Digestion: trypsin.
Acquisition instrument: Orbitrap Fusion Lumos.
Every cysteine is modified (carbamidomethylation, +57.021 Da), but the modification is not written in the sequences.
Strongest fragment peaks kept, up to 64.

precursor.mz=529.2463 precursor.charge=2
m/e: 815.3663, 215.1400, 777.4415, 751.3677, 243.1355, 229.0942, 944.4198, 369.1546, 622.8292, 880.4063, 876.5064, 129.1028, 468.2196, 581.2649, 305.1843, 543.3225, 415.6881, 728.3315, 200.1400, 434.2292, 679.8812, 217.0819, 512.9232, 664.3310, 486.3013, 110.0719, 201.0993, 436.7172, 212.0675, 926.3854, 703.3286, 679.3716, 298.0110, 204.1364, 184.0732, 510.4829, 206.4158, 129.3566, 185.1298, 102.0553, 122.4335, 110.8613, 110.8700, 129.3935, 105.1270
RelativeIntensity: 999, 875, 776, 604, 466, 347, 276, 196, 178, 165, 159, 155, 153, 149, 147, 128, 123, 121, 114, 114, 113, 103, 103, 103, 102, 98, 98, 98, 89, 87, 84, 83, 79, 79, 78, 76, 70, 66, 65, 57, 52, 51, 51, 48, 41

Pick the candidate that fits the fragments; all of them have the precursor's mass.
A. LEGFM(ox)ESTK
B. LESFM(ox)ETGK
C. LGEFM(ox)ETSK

B fits best. Count of matched b and y ions: 3 for A, 8 for B and 1 for C.

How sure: 0.99
Ions assigned:
204.1364 y2
305.1843 y3
434.2292 y4
581.2649 y5
728.3315 y6
815.3663 y7
944.4198 y8
243.1355 b2
129.1028 y1-H2O
664.3310 y6-CH4SO
751.3677 y7-CH4SO
880.4063 y8-CH4SO
215.1400 a2
217.0819 int(ES)
102.0553 Imm-E